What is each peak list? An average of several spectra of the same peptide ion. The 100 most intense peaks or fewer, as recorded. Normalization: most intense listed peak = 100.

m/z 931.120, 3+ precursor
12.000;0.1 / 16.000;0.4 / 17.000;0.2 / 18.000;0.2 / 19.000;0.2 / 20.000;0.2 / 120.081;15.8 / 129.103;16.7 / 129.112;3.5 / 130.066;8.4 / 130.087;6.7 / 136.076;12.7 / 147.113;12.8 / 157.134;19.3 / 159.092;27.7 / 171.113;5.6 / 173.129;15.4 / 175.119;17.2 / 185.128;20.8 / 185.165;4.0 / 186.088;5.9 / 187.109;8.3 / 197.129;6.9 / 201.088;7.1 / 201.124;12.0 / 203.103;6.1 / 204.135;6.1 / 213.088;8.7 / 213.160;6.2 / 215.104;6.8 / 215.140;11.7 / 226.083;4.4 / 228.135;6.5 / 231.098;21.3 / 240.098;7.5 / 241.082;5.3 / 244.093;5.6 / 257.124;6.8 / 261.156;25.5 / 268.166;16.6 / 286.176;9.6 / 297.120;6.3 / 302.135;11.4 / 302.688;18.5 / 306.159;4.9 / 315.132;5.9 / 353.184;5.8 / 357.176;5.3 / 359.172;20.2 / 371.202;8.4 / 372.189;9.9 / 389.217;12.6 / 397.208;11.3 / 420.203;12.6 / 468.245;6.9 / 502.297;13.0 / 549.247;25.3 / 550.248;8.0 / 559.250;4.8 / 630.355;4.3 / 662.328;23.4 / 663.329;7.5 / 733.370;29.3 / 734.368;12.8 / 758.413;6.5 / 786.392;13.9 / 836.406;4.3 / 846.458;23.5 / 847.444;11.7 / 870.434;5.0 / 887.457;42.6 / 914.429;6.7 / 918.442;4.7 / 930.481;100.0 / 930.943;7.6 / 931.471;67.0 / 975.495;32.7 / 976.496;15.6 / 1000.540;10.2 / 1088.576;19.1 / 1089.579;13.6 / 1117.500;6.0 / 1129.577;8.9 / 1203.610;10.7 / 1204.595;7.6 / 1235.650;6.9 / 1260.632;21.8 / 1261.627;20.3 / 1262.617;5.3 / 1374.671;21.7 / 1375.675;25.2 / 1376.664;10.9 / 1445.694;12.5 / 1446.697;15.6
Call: TVAEM[Oxidation]AQTTWVIEN[Deamidated]AELEQQIQGGK, firm
Mods: oxidation on M5 and deamidation on N14 | Share of listed intensity explained: 21% | Bond coverage: 11 of 24 | Order not shown by the fragments: T1-V2, A3-A15
What each peak is: 129.103 [y1-H2O]; 130.087 [y1-NH3]; 147.113 [y1]; 159.092 [imm(W)]; 173.129 [a2]; 187.109 [y2-NH3]; 201.124 [b2]; 204.135 [y2]; 261.156 [y3]; 371.202 [y7-NH3++]; 372.189 [y4-NH3]; 389.217 [y4]; 502.297 [y5]; 630.355 [y6]; 758.413 [y7]; 870.434 [y8-NH3]; 887.457 [y8]; 1000.540 [y9]; 1117.500 [b10-H2O]; 1129.577 [y10]

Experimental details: Source organism: Escherichia coli. These are HCD spectra.